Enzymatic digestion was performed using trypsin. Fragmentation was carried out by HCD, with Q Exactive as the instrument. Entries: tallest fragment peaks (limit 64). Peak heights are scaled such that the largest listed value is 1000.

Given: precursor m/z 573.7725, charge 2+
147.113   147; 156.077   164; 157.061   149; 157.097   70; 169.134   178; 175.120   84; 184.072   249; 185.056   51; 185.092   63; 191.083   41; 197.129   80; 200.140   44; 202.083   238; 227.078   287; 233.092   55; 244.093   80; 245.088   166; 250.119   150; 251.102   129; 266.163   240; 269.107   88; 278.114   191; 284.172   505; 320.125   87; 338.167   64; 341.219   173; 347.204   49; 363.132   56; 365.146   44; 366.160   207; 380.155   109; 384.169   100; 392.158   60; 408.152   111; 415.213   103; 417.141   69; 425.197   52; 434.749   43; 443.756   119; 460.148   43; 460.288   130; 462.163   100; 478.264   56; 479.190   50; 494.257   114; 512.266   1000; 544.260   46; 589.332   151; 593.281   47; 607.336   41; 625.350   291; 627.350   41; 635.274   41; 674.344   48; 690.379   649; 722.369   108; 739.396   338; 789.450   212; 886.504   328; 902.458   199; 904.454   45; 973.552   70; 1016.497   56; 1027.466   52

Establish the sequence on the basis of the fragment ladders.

Charge 2+ and m/z 573.7725 put the neutral mass of the precursor at 1145.530 Da.

Start at 19.018 (water plus a proton) and follow the y series from the C-terminus:
y1 147.113: +128.095 = K
y2 284.172: +137.059 = H
y3 415.213: +131.041 = M
y4 512.266: +97.053 = P
y5 625.350: +113.084 = L/I
y6 739.396: +114.046 = N
y7 902.458: +163.062 = Y
y8 1016.497: +114.039 = N
Remainder from the last y ion to MH+: 130.04 = S with the terminal +43.01

b ladder from the N-terminus, baseline proton = 1.007:
b2 245.088: +244.081 = possibly D + E, or M(+15.99) + P (order not shown)
b3 408.152: +163.064 = Y
b5 635.274: +227.122 = possibly A + R, or L/I + N, or Q + V (order not shown)

(carb)-SNYNLPMHK is the matched peptide, and its calculated mass is 1145.529 Da. The mass differences alone cannot distinguish L from I.

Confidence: fairly confident, 90%
Assigned peaks: 147.113 [y1]; 284.172 [y2]; 415.213 [y3]; 512.266 [y4]; 625.350 [y5]; 739.396 [y6]; 902.458 [y7]; 1016.497 [y8]; 245.088 [b2]; 408.152 [b3]; 635.274 [b5]; 266.163 [y2-H2O]; 494.257 [y4-H2O]; 722.369 [y6-NH3]; 227.078 [b2-H2O]; 380.155 [a3]; 366.160 [internal PMH]; 392.158 [internal NYN]